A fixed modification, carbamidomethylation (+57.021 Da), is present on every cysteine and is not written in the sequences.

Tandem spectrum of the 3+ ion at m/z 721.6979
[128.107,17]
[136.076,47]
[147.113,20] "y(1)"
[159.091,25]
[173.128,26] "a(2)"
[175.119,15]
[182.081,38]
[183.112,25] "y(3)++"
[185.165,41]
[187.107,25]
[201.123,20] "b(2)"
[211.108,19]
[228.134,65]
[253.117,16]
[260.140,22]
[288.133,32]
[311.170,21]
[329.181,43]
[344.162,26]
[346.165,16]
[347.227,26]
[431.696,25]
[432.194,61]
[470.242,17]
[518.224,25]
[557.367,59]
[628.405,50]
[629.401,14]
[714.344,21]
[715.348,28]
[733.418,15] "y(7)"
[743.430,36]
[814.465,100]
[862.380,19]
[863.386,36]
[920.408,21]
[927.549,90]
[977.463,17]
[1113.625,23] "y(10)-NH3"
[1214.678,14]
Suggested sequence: VTEDVSCLELFHGPTLAFK
Est. probability: 60%
Measured neutral mass: 2162.072 Da

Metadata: Proteolysis was carried out with trypsin. The fragmentation method was HCD, and the measurements were made on Q Exactive.